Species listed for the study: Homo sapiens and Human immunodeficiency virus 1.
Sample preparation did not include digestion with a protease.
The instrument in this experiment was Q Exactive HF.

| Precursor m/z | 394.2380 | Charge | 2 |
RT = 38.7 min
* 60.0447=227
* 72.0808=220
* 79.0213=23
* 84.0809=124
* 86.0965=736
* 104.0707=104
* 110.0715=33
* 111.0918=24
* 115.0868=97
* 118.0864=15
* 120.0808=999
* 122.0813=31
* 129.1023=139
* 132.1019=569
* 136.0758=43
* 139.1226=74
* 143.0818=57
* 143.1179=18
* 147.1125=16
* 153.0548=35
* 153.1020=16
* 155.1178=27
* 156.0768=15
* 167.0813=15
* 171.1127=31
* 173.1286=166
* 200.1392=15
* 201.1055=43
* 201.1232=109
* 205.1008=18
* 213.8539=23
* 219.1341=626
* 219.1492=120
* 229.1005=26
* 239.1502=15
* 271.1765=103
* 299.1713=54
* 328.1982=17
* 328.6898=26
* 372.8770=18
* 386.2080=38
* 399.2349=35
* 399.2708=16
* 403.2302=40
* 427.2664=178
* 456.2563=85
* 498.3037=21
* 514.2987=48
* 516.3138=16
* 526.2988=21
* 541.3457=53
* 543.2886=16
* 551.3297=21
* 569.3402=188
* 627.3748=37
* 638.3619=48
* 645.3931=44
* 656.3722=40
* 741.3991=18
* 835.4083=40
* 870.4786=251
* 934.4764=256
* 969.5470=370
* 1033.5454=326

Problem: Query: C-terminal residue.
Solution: Leucine or isoleucine, L/I.

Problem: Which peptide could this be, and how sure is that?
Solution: AAKGAGISL 0.95

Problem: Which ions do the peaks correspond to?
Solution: 60.04 = Imm-S | 84.08 = Imm-K-NH3 | 86.10 = Imm-L/I | 115.09 = a2 | 132.10 = y1 | 143.08 = b2 | 201.12 = y2-H2O | 219.13 = y2 | 271.18 = b3 | 299.17 = GAGI internal | 328.20 = b4 | 328.69 = b8 2+ | 399.23 = b5 | 456.26 = b6 | 541.35 = a7 | 551.33 = b7-H2O | 569.34 = b7 | 638.36 = b8-H2O | 645.39 = y7 | 656.37 = b8
Likely interfering peptide: FVRDM(ox)IREV (3+, m/z 394.21): 118.09 = y1 | 403.23 = y3 | 516.31 = y4 | 934.48 = y7 | 1033.55 = y8